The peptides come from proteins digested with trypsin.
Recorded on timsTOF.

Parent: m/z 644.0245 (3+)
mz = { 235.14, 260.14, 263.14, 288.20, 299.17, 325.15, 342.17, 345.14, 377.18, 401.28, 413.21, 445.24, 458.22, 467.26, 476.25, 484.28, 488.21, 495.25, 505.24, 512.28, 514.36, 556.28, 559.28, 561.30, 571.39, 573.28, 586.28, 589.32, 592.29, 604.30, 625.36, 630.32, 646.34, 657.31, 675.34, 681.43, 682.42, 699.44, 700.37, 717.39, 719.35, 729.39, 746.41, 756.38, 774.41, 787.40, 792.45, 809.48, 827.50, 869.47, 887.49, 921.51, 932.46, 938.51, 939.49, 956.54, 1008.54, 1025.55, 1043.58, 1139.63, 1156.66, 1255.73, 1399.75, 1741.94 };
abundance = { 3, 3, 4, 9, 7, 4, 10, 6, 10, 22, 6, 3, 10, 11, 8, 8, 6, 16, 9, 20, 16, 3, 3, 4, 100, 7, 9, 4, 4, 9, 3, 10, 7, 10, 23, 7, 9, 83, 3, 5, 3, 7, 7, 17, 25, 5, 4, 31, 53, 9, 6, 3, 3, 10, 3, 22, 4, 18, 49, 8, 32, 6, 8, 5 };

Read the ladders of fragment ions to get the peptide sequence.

At charge 3+, a precursor m/z of 644.0245 gives a neutral mass of 1929.052 Da.

y series, C-terminal end first, starting from the mass of water plus a proton (19.018):
y2 288.20: +269.18 = a gap that may be L/I + R (this step gives no order)
y3 401.28: +113.08 = L/I
y4 514.36: +113.08 = L/I
y5 571.39: +57.03 = G
y6 699.44: +128.05 = Q
y7 827.50: +128.06 = Q
y8 956.54: +129.04 = E
y9 1043.58: +87.04 = S
y10 1156.66: +113.08 = L/I
y11 1255.73: +99.07 = V
Difference between MH+ and the last y ion: 674.33 = an open gap

b ladder, read from the N-terminal end, beginning with a proton (1.007):
b? 299.17: +298.16 = an open gap
b? 413.21: +114.04 = N
b? 512.28: +99.07 = V
b? 675.34: +163.06 = Y
b? 774.41: +99.07 = V
b? 887.49: +113.08 = L/I

Putting the steps together: {298.16}NVYVLSEQQGLL{269.18}. This is not a full sequence. Leu and Ile weigh the same, so both are written L.

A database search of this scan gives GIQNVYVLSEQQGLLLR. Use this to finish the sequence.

GIQ weighs 298.164, for the gap of 298.16.
LR weighs 269.185, for the gap of 269.18.
The whole peptide comes to 1929.068 Da, against 1929.052 measured.

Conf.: very high
Interpreted peaks: 288.20 -> y2; 401.28 -> y3; 514.36 -> y4; 571.39 -> y5; 699.44 -> y6; 827.50 -> y7; 956.54 -> y8; 1043.58 -> y9; 1156.66 -> y10; 1255.73 -> y11; 299.17 -> b3; 413.21 -> b4; 512.28 -> b5; 675.34 -> b6; 774.41 -> b7; 887.49 -> b8; 682.42 -> y6-NH3; 1025.55 -> y9-H2O; 1139.63 -> y10-NH3; 1741.94 -> y15-H2O; 495.25 -> b5-NH3; 484.28 -> a5; 746.41 -> a7; 342.17 -> internal-QNV; 345.14 -> internal-SEQ; 377.18 -> internal-NVY; 458.22 -> internal-LSEQ; 476.25 -> internal-NVYV; 505.24 -> internal-QNVY